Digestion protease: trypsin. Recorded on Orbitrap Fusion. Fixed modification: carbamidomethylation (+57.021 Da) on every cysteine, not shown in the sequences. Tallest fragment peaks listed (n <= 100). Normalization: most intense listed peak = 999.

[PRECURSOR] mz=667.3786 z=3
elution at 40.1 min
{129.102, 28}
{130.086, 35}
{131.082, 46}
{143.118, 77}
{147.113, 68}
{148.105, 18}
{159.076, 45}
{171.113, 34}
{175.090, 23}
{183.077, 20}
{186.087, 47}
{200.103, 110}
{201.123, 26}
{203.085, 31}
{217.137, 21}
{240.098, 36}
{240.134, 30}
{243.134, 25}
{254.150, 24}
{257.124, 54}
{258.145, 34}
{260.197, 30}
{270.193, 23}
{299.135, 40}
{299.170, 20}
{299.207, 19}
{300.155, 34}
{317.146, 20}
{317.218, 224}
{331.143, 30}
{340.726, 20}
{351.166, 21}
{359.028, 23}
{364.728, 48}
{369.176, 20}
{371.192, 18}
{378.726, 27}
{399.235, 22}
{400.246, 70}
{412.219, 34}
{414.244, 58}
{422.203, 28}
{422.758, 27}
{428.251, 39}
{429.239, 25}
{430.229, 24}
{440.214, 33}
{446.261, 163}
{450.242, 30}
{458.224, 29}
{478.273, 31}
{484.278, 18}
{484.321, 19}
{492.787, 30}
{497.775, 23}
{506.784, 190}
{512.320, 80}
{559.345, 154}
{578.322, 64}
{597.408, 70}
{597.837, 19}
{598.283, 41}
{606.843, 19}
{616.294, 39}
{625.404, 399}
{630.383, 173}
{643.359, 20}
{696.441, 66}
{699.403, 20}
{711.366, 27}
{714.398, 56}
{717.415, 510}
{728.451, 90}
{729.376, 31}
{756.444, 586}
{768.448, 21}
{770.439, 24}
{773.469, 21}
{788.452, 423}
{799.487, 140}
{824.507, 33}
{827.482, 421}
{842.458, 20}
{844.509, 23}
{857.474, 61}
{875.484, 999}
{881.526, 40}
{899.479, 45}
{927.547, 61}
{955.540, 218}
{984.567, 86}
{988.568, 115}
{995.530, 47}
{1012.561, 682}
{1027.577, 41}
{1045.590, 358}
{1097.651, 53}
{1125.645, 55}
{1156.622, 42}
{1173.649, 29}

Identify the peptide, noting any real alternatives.
1. LRELLMAQGLSASALEGLK (0.99)

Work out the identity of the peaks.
[(147.113, "y1"), (260.197, "y2"), (317.218, "y3"), (446.261, "y4"), (559.345, "y5"), (630.383, "y6"), (717.415, "y7"), (788.452, "y8"), (875.484, "y9"), (988.568, "y10"), (1045.590, "y11"), (1173.649, "y12"), (270.193, "b2"), (399.235, "b3"), (512.320, "b4"), (625.404, "b5"), (756.444, "b6"), (378.726, "b6 2+"), (827.482, "b7"), (414.244, "b7 2+"), (955.540, "b8"), (478.273, "b8 2+"), (1012.561, "b9"), (506.784, "b9 2+"), (1125.645, "b10"), (606.843, "b11 2+"), (842.458, "b16 2+"), (129.102, "y1-H2O"), (130.086, "y1-NH3"), (299.207, "y3-H2O"), (428.251, "y4-H2O"), (429.239, "y4-NH3"), (699.403, "y7-H2O"), (770.439, "y8-H2O"), (857.474, "y9-H2O"), (1027.577, "y11-H2O"), (1156.622, "y12-NH3"), (578.322, "y12-H2O 2+"), (995.530, "b9-NH3"), (497.775, "b9-H2O 2+"), (597.837, "b11-H2O 2+"), (484.321, "a4"), (597.408, "a5"), (728.451, "a6"), (799.487, "a7"), (927.547, "a8"), (984.567, "a9"), (1097.651, "a10"), (131.082, "int SA-CO"), (143.118, "int GL-CO"), (159.076, "int SA"), (171.113, "int GL"), (175.090, "int MA-CO"), (186.087, "int QG"), (200.103, "int AQ"), (201.123, "int LS"), (203.085, "int MA"), (240.134, "int GLS-H2O"), (243.134, "int EL"), (257.124, "int AQG"), (258.145, "int GLS"), (299.170, "int QGL"), (300.155, "int LEG"), (317.146, "int SASA"), (331.143, "int MAQ"), (371.192, "int ALEG")]

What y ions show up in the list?
y1, y2, y3, y4, y5, y6, y7, y8, y9, y10, y11 and y12.

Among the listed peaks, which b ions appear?
b2, b3, b4, b5, b6, b7, b8, b9, b10, b11 and b16.

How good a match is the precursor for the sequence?
Theoretical m/z = 667.3785, thus error = +0.2 ppm.

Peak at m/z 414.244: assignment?
What appears at m/z 414.244 is b7 2+, namely the first 7 residues (LRELLMA), charge 2+.